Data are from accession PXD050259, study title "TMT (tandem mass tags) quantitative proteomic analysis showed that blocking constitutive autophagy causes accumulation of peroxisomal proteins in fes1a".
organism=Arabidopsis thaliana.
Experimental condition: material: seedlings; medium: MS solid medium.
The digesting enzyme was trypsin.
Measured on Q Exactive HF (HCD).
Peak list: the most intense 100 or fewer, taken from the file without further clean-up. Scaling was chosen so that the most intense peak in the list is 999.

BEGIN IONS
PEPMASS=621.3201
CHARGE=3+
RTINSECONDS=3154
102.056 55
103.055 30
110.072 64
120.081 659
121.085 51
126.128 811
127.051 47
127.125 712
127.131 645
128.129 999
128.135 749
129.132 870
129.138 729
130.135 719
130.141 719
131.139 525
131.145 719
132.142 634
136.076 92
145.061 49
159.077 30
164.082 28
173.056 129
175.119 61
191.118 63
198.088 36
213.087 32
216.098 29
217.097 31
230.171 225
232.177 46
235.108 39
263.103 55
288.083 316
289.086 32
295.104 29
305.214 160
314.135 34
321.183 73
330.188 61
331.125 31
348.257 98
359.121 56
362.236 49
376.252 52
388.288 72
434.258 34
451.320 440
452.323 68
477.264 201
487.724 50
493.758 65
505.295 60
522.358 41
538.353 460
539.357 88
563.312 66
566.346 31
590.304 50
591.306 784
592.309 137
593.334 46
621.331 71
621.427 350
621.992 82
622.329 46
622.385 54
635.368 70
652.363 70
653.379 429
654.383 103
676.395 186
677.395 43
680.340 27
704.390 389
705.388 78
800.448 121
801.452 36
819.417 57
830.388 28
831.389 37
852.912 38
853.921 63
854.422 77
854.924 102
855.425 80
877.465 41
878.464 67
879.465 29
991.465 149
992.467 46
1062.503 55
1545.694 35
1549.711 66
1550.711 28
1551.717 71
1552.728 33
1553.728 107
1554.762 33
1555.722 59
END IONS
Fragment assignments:
128.129	reporter
129.132	reporter
126.128	reporter
591.306	b3+
128.135	reporter
129.138	reporter
130.135	reporter
131.145	reporter
130.141	reporter
127.125	reporter
120.081	imm F
127.131	reporter
132.142	reporter
131.139	reporter
538.353	y2+
451.320	y1+
653.379	y3+
704.390	b4+
288.083	int. N(deam)GD
477.264	b2+
676.395	a4+
305.214	cleaved tag
991.465	b7+
592.309	b3+ 13C
173.056	int. N(deam)G
800.448	y4+
654.383	y3+ 13C
539.357	y2+ 13C
705.388	b4+ 13C
635.368	y3-H2O+
452.323	y1+ 13C
563.312	a3+
493.758	y6++
819.417	b5+
359.121	int. N(deam)GDA
263.103	int. FD
1062.503	b8+
121.085	imm F 13C
362.236	b1+
145.061	int. N(deam)G-CO
992.467	b7+ 13C
677.395	a4+ 13C
235.108	int. FD-CO
801.452	y4+ 13C
289.086	int. N(deam)GD 13C
Suggested sequence: (tmtpro)-GDNIN(deam)GDAFDSK(tmtpro)
Probability: 0.99
PTMs: a TMTpro tag on the N-terminus, deamidation on N5 and a TMTpro tag on K12; Chemical formula: C67[13C]14H126N16[15N]4O29; Calculated mass: 1860.9351 Da; Precursor error: +1.8 ppm; Intensity explained: 81%; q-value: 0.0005; Measured neutral mass: 1860.938 Da; Residues the ladder does not order: none